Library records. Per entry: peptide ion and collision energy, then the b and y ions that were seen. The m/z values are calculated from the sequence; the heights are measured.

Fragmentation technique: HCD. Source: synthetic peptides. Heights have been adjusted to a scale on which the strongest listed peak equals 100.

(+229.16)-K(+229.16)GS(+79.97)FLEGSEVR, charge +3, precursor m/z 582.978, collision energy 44
175.119	100	y1
274.187	98	y2
294.218	9	b1++
322.728	13	b2++
406.228	2	b3++
490.262	4	y4
547.283	33	y5
587.428	5	b1
629.336	3	b7++
676.326	15	y6
789.410	7	y7
936.479	5	y8

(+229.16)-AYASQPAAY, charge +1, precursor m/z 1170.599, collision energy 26
301.207	4	b1
421.208	7	y4
464.271	9	b2
535.308	16	b3
549.267	1	y5
622.340	16	b4
750.398	100	b5
847.451	3	b6
870.399	2	y8
918.488	20	b7
989.525	34	b8

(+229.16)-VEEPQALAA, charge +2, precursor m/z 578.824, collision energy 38
161.092	11	y2
329.239	5	b1
458.281	13	b2
587.324	100	b3
684.377	14	b4
812.435	35	b5
883.472	50	b6
996.556	2	b7

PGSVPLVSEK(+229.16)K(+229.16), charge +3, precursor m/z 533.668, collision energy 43
155.081	65	b2
242.114	99	b3
341.182	7	b4
367.270	12	y2++
376.276	19	y1
431.792	5	y3++
475.308	29	y4++
524.842	39	y5++
581.384	25	y6++
629.910	100	y7++
679.445	2	y8++
722.961	1	y9++
733.534	5	y2
751.471	2	y10++
862.576	2	y3
949.608	12	y4
1048.677	5	y5
1161.761	1	y6
1258.813	1	y7

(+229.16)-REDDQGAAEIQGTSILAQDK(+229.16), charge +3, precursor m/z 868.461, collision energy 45
193.639	3	b1++
258.161	2	b2++
315.674	30	b3++
373.188	62	b4++
376.276	100	y1
386.271	14	b1
437.217	14	b5++
465.728	39	b6++
491.303	35	y2
501.246	60	b7++
515.314	6	b2
536.765	42	b8++
601.286	69	b9++
619.361	31	y3
630.341	33	b3
657.828	10	b10++
690.398	45	y4
721.857	9	b11++
745.368	71	b4
750.368	5	b12++
803.482	25	y5
873.426	6	b5
916.567	4	y6
930.448	13	b6
957.492	4	b16++
1001.485	18	b7
1072.522	16	b8
1114.553	1	b19++
1161.668	3	y9
1201.565	45	b9
1314.649	5	b10
1442.707	1	b11

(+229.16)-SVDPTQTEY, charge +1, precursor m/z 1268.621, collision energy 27
416.271	8	b2
531.298	100	b3
628.350	2	b4
729.398	8	b5
738.330	7	y6
853.357	2	y7
857.457	15	b6
958.504	9	b7
1087.547	16	b8

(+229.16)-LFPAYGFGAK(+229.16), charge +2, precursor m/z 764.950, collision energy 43
343.254	100	b1
376.276	25	y1
447.313	10	y2
490.323	41	b2
504.334	24	y3
587.375	3	b3
651.403	10	y4
658.413	8	b4
708.424	18	y5
821.476	3	b5
871.488	11	y6
878.497	3	b6
942.525	5	y7
1025.566	1	b7
1039.577	15	y8
1186.646	4	y9

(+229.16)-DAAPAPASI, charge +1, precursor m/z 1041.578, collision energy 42
132.102	2	y1
219.134	10	y2
290.171	2	y3
345.197	100	b1
387.224	12	y4
416.234	91	b2
458.261	2	y5
487.271	58	b3
584.324	15	b4
655.361	6	b5

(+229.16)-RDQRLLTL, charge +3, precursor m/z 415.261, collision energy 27
132.102	78	y1
193.639	5	b1++
233.150	59	y2
251.153	100	b2++
315.182	5	b3++
393.233	27	b4++
449.775	10	b5++
501.298	10	b2
506.317	20	b6++
556.841	20	b7++
743.477	39	y6